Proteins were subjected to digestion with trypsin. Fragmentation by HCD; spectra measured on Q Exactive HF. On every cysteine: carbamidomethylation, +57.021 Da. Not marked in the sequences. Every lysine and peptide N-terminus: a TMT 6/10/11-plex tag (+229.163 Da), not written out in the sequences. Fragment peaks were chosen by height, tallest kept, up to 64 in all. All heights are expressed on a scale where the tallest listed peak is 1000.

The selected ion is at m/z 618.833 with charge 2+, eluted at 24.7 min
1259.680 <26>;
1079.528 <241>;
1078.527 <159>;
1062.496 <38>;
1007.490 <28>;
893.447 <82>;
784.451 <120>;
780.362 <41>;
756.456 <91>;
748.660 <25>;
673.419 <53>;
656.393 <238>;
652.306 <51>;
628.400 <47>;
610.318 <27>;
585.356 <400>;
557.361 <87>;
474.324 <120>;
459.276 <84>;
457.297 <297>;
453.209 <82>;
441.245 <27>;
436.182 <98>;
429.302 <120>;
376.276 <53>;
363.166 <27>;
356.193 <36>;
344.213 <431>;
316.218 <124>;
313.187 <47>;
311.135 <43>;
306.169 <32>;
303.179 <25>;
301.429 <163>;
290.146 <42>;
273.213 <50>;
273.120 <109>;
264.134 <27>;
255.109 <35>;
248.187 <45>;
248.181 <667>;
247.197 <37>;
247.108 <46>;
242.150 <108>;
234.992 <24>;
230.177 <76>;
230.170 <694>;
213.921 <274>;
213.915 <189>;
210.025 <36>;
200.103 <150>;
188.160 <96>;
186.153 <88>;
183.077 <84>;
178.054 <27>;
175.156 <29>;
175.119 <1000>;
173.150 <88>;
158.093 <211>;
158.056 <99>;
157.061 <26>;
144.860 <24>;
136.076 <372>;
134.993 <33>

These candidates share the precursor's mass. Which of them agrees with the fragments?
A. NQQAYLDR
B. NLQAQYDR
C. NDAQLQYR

The answer is NLQAQYDR, option B. Matching b and y ions: 4 for A, 11 for B and 3 for C.

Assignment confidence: near certain, 99%
Marked peaks:
175.119: y1 +R
290.146: y2 +D
453.209: y3 +Y
652.306: y5 +AQ
780.362: y6 +Q
893.447: y7 +L
344.213: b1 +N
457.297: b2 +L
585.356: b3 +Q
656.393: b4 +A
784.451: b5 +Q
158.093: y1-NH3
273.120: y2-NH3
436.182: y3-NH3
316.218: a1
429.302: a2
557.361: a3
628.400: a4
756.456: a5
610.318: p-NH3^2
200.103: int. QA
242.150: int. LQ
313.187: int. LQA
363.166: int. AQY
441.245: int. LQAQ
136.076: immonium Y
230.170: tag ion